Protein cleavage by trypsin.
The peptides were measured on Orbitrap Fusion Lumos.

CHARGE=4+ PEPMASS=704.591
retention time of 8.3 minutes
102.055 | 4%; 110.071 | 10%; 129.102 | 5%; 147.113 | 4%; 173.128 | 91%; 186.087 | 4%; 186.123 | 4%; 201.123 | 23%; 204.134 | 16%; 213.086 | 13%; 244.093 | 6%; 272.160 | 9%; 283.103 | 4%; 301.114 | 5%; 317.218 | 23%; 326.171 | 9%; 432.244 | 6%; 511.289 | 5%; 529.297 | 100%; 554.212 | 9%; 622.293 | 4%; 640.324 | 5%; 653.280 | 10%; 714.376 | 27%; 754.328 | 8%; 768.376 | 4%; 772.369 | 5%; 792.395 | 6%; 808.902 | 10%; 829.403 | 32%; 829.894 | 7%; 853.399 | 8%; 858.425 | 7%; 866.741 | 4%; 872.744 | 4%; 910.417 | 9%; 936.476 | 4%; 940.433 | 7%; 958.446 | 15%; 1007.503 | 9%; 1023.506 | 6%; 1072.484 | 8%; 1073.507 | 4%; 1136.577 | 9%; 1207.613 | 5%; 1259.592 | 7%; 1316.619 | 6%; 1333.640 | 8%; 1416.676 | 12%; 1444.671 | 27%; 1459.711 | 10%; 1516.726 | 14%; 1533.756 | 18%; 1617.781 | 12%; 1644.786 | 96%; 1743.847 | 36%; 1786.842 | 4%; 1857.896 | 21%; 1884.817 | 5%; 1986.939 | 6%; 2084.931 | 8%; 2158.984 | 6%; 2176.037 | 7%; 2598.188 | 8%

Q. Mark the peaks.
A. 147.113 y1 | 204.134 y2 | 317.218 y3 | 432.244 y4 | 529.297 y5 | 714.376 y7 | 829.403 y8 | 958.446 y9 | 1072.484 y10 | 2176.037 y21 | 201.123 b2 | 272.160 b3 | 754.328 b7 | 853.399 b8 | 910.417 b9 | 1023.506 b10 | 1136.577 b11 | 1207.613 b12 | 1459.711 b14 | 1516.726 b15 | 1644.786 b16 | 1743.847 b17 | 1857.896 b18 | 1986.939 b19 | 2158.984 b21 | 129.102 y1-H2O | 186.123 y2-H2O | 511.289 y5-H2O | 640.324 y6-NH3 | 940.433 y9-H2O | 2598.188 y25-NH3 | 2084.931 b20-NH3 | 173.128 a2 | 186.087 int. GQ | 213.086 int. PD | 244.093 int. NE | 301.114 int. DGQ | 326.171 int. PDL | 102.055 imm E | 110.071 imm H

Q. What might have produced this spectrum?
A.
#1 SIAAC[+57.0215]HNVGLLAHDGQVNEDGQPDLGK (confidence 99%)

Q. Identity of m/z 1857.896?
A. m/z 1857.896 represents b18, namely the first 18 residues (SIAACHNVGLLAHDGQVN), charge 1+.

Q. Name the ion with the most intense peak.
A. The peak at m/z 529.297 belongs to y5, i.e. the last 5 residues (PDLGK), charge 1+.

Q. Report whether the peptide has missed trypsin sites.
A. None.

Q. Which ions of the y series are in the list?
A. y1, y2, y3, y4, y5, y7, y8, y9, y10 and y21.